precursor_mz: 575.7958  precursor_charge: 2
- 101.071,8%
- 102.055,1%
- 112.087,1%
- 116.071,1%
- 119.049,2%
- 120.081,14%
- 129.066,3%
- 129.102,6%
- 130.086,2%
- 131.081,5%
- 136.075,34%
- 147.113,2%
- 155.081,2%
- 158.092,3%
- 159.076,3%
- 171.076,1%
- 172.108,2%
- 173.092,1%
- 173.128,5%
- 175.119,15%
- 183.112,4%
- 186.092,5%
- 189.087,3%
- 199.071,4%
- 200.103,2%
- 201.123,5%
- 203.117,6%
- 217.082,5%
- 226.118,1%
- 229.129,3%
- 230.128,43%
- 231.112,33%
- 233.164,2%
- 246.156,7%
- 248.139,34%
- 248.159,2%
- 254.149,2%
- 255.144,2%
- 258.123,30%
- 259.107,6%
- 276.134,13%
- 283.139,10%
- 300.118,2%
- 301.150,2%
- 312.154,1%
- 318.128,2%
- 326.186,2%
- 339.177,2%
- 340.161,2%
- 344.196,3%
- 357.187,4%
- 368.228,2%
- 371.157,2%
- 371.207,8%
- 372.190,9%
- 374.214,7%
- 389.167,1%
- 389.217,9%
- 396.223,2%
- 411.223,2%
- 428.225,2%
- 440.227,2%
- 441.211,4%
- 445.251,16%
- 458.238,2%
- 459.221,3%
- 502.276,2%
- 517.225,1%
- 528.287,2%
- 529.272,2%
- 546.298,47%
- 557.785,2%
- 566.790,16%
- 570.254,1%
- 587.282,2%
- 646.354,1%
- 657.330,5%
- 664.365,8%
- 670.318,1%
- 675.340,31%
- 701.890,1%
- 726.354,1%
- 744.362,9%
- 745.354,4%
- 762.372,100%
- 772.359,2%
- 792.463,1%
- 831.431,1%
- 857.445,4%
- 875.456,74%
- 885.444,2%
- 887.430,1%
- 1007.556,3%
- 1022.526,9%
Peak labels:
  101.071 a1+
  102.055 immonium E
  112.087 immonium R-NH3
  120.081 immonium F
  155.081 int. TA-H2O
  158.092 y1-NH3+
  172.108 int. AQ-CO
  173.092 int. TA
  173.128 int. LS-CO
  175.119 y1+
  183.112 int. LS-H2O
  189.087 int. SE-CO
  199.071 int. SE-H2O
  200.103 int. AQ
  201.123 int. LS
  217.082 int. SE
  229.129 y2-NH3+
  246.156 y2+
  248.139 a2+
  258.123 b2-H2O+
  259.107 b2-NH3+
  276.134 b2+
  283.139 int. TAQ-H2O
  300.118 int. SET-H2O
  301.150 int. TAQ
  318.128 int. SET
  357.187 y3-NH3+
  371.207 b3-H2O+
  372.190 b3-NH3+
  374.214 y3+
  389.167 int. SETA
  389.217 b3+
  428.225 y4-NH3+
  445.251 y4+
  458.238 b4-H2O+
  459.221 b4-NH3+
  528.287 y5-H2O+
  529.272 y5-NH3+
  546.298 y5+
  566.790 parent-H2O++
  587.282 b5-H2O+
  657.330 y6-H2O+
  675.340 y6+
  744.362 y7-H2O+
  762.372 y7+
  857.445 y8-H2O+
  875.456 y8+
  887.430 b8-H2O+
  1022.526 y9+
Sequences that fit:
- QFLSETAQAR (0.99)
Modified residues: none; Share of listed intensity explained: 72%; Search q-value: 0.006; From protein: Gas vesicle protein GvpC (gvpC, A0ACC7S114); Taxon: Dolichospermum flos-aquae; Cleavage: one end was not made by the enzyme

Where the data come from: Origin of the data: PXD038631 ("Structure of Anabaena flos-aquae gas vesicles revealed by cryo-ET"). Origin (species): Dolichospermum flos-aquae 04-10. The protease used was trypsin. Precursors were fragmented using HCD; instrument: Q Exactive HF.